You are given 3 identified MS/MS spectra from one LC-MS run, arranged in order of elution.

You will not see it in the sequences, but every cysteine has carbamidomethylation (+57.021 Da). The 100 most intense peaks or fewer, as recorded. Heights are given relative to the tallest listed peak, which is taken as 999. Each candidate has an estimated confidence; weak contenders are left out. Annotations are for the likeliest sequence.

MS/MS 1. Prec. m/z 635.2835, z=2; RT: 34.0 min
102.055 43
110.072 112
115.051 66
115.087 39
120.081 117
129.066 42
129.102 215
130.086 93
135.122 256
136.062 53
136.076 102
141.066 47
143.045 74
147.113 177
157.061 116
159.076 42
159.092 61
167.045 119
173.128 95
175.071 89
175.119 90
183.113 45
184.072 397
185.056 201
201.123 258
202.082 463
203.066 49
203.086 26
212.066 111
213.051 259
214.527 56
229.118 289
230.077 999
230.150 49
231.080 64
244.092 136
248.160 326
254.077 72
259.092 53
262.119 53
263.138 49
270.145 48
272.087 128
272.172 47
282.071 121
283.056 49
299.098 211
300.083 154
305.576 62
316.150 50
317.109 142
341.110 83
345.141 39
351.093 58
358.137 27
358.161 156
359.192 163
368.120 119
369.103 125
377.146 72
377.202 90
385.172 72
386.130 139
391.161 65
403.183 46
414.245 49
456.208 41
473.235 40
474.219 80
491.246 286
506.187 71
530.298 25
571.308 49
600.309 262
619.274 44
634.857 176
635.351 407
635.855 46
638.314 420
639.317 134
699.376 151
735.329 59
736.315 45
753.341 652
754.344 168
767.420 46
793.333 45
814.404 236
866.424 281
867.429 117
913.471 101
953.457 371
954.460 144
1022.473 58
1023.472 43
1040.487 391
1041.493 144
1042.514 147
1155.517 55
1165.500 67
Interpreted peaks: 147.113 -> y1; 248.160 -> y2; 377.202 -> y3; 491.246 -> y4; 638.314 -> y5; 753.341 -> y6; 866.424 -> y7; 953.457 -> y8; 1040.487 -> y9; 1155.517 -> y10; 230.077 -> b2; 317.109 -> b3; 129.102 -> y1-18; 130.086 -> y1-17; 230.150 -> y2-18; 359.192 -> y3-18; 473.235 -> y4-18; 474.219 -> y4-17; 735.329 -> y6-18; 736.315 -> y6-17; 1022.473 -> y9-18; 212.066 -> b2-18; 213.051 -> b2-17; 299.098 -> b3-18; 300.083 -> b3-17; 386.130 -> b4-18; 202.082 -> a2; 157.061 -> int SS-18; 173.128 -> int SL-28; 175.071 -> int SS; 183.113 -> int SL-18; 185.056 -> int DS-18; 201.123 -> int SL; 203.066 -> int DS; 229.118 -> int LD; 244.092 -> int NE; 262.119 -> int FN; 316.150 -> int SLD; 345.141 -> int NET; 377.146 -> int DFN; 391.161 -> int FNE; 403.183 -> int DSSL; 506.187 -> int DFNE; 102.055 -> imm E; 120.081 -> imm F; 203.086 -> a2 isotope; 231.080 -> b2 isotope; 639.317 -> y5 isotope; 754.344 -> y6 isotope; 867.429 -> y7 isotope; 954.460 -> y8 isotope; 1023.472 -> y9-18 isotope; 1041.493 -> y9 isotope
Best candidate: NDSSLDFNETK (prob. 0.99)
Chemical formula: C52H80N14O23 | Monoisotopic mass: 1268.5521 Da | Mass error: +0.3 ppm | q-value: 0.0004 | Protein's organism: Mus musculus

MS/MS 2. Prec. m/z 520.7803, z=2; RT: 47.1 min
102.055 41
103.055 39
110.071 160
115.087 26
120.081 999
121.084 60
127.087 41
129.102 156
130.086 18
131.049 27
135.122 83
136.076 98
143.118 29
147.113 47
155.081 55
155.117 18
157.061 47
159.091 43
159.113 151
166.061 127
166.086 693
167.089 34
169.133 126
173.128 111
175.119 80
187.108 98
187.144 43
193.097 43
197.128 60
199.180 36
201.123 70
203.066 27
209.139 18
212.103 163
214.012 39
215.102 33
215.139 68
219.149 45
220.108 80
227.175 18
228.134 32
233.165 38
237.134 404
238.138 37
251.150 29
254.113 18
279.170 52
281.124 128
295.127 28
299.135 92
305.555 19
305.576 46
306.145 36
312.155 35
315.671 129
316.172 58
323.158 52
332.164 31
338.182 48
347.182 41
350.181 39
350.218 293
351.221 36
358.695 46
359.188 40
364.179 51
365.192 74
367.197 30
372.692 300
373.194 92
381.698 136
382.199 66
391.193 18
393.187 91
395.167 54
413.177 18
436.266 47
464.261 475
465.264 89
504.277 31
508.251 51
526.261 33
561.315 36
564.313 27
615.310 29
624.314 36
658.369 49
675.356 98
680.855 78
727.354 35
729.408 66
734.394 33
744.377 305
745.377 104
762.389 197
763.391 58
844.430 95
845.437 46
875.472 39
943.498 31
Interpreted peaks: 166.086 -> y1; 279.170 -> y2; 237.134 -> b2; 350.218 -> b3; 464.261 -> b4; 561.315 -> b5; 675.356 -> b6; 338.182 -> b6^2+; 762.389 -> b7; 381.698 -> b7^2+; 875.472 -> b8; 744.377 -> b7-18; 372.692 -> b7-18^2+; 209.139 -> a2; 436.266 -> a4; 734.394 -> a7; 173.128 -> int SL-28; 201.123 -> int SL; 212.103 -> int NP; 228.134 -> int IN; 251.150 -> int HI; 281.124 -> int PNS-18; 299.135 -> int PNS; 365.192 -> int HIN; 413.177 -> int NPNS; 110.071 -> imm H; 120.081 -> imm F; 121.084 -> imm F isotope; 167.089 -> y1 isotope; 238.138 -> b2 isotope; 351.221 -> b3 isotope; 373.194 -> b7-18^2+ isotope; 382.199 -> b7^2+ isotope; 465.264 -> b4 isotope; 745.377 -> b7-18 isotope; 763.391 -> b7 isotope
Best candidate: VHINPNSLF (prob. 0.99)
Chemical formula: C48H73N13O13 | Monoisotopic mass: 1039.5451 Da | Mass error: +0.9 ppm | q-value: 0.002

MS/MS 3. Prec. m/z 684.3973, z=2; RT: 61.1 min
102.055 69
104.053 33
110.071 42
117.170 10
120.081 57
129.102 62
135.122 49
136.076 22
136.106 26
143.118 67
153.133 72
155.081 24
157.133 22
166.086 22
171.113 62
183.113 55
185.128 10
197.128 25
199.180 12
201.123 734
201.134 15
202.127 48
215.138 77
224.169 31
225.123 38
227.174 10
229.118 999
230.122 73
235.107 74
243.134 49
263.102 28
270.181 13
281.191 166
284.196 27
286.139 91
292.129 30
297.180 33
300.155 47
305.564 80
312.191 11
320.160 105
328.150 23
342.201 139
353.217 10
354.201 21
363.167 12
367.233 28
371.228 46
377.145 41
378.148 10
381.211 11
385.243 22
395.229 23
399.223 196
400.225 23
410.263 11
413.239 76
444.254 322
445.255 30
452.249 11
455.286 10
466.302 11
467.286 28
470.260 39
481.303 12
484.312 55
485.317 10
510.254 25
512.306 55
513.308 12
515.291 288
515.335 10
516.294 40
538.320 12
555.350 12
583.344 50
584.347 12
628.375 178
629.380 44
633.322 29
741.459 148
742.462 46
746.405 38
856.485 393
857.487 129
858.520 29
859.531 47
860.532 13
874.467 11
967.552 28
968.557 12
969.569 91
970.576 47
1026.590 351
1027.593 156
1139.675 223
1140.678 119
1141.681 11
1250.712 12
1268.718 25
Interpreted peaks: 153.133 -> y1; 224.169 -> y2; 281.191 -> y3; 444.254 -> y4; 515.291 -> y5; 628.375 -> y6; 741.459 -> y7; 856.485 -> y8; 969.569 -> y9; 1026.590 -> y10; 1139.675 -> y11; 1268.718 -> y12; 229.118 -> b2; 342.201 -> b3; 399.223 -> b4; 512.306 -> b5; 135.122 -> y1-18; 136.106 -> y1-17; 1250.712 -> y12-18; 381.211 -> b4-18; 201.123 -> a2; 371.228 -> a4; 484.312 -> a5; 143.118 -> int LG-28; 157.133 -> int LA-28; 171.113 -> int LG; 185.128 -> int LA; 199.180 -> int LL-28; 215.138 -> int EL-28; 225.123 -> int EL-18; 227.174 -> int LL; 235.107 -> int AY; 243.134 -> int EL; 284.196 -> int LGI; 286.139 -> int GID; 292.129 -> int AYG; 300.155 -> int ELG; 363.167 -> int AYGA; 413.239 -> int ELGI; 455.286 -> int IDLL; 102.055 -> imm E; 136.076 -> imm Y; 202.127 -> a2 isotope; 230.122 -> b2 isotope; 400.225 -> b4 isotope; 445.255 -> y4 isotope; 485.317 -> a5 isotope; 513.308 -> b5 isotope; 516.294 -> y5 isotope; 629.380 -> y6 isotope; 742.462 -> y7 isotope; 857.487 -> y8 isotope; 970.576 -> y9 isotope; 1027.593 -> y10 isotope; 1140.678 -> y11 isotope; 1141.681 -> y11 2nd isotope
Best candidate: VELGIDLLAYGAK[+6.0201] (prob. 0.99)
Chemical formula: C57[13C]6H104N14O19 | Monoisotopic mass: 1366.7803 Da | Mass error: -0.2 ppm | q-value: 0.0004 | Protein's organism: Mus musculus

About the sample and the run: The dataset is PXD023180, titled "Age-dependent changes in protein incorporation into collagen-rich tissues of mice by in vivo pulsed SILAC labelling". Origin (species): Mus musculus. Male mice were fed a heavy-lysine SILAC diet for 3-week pulses at different ages (weaning to 7 weeks, with or without a 3-week light chase; 12–15 weeks; 42–45 weeks). The study measured new protein incorporation into cartilage, bone, skin and plasma to follow proteome turnover during skeletal growth and ageing. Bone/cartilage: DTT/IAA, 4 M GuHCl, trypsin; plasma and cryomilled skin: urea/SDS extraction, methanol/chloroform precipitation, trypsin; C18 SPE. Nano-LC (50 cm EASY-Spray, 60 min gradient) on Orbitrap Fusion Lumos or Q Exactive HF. Recorded for this sample: treatment: pulsed SILAC heavy lysine diet. enzyme=trypsin. Dissociation method: HCD.